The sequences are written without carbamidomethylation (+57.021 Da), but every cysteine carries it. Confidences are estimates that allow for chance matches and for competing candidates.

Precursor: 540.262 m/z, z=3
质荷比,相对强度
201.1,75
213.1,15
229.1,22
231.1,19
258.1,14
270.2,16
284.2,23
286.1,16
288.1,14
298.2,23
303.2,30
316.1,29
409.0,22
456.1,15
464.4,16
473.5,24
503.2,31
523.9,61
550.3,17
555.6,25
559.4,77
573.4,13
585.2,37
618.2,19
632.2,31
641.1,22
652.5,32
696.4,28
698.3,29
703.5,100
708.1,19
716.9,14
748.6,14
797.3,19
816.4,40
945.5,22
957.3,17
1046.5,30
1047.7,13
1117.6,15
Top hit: ADEWATEIAEAEKR
Probability correct: 99%
Formula: C69H107N19O26
Intensity explained: 63%
Observed mass: 1617.764 Da
Peak identities: y6 703.5, y10++ 559.4, y9++ 523.9, y7 816.4, b11-H2O++ 585.2, y11++ 652.5, y5 632.2, y4 503.2, y9 1046.5, y2 303.2, b3 316.1, y8++ 473.5, b3-H2O 298.2, y8 945.5, y7++ 409.0, y2-NH3 286.1, y8-H2O++ 464.4, y10 1117.6, y12++ 716.9, a3 288.1, y9 iso1 1047.7, b5 573.4

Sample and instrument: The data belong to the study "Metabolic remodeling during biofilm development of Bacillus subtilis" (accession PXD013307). Species of origin: Bacillus subtilis subsp. subtilis NCIB 3610 = ATCC 6051 = DSM 10. Sample conditions: strain: NCIB 3610; material: pellicle biofilm cells; time: 32 h. Protease used: trypsin. Precursor fragmentation: HCD. MS2 resolution: low (0.5 m/z tolerance).